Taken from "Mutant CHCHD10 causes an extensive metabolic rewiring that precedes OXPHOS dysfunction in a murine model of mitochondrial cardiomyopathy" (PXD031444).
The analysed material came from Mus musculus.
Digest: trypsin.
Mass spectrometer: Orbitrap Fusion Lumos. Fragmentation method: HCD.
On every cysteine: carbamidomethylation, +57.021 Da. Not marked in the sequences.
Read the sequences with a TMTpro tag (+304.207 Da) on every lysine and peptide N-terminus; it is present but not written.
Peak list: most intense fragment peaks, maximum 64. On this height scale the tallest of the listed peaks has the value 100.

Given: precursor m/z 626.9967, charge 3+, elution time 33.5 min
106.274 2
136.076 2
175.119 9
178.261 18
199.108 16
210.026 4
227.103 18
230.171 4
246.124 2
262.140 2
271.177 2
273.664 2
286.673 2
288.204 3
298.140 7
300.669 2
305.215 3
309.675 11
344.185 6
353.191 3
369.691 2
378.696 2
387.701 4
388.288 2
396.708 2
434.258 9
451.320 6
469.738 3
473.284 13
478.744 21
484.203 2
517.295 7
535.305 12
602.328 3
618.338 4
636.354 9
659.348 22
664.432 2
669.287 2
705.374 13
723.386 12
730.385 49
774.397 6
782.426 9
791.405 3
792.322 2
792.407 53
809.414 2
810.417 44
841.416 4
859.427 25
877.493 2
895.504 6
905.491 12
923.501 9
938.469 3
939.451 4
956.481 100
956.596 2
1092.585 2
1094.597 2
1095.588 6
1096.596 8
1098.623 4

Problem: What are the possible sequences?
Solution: ETTSSIPEAGEGQIR
Probability correct: 99%

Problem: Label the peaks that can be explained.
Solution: y9 956.481, b5-18 792.407, y7 730.385, b5 810.417, y8 859.427, y6 659.348, y9^2 478.744, internal-PE 227.103, internal-PE-28 199.108, y4 473.284, b4-18 705.374, b4 723.386, b6-18 905.491, b2 535.305, b1 434.258, b6 923.501, a5 782.426, b3 636.354, y1 175.119, internal-PEA 298.140, b2-18 517.295, a6 895.504, b3-18 618.338, y8-18 841.416, y9-17 939.451, y5 602.328, y9-18 938.469, cleaved tag 305.215, y2 288.204, y9-18^2 469.738, y2-17 271.177, internal-PEAGE 484.203

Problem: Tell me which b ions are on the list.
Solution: b1, b2, b3, b4, b5 and b6.

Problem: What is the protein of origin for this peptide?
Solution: Iron-sulfur cluster assembly 2 homolog, mitochondrial (Isca2, Q9DCB8), residues 37 to 51.

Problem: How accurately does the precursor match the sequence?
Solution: Compared with the calculated m/z (626.9958), the error amounts to +1.5 ppm.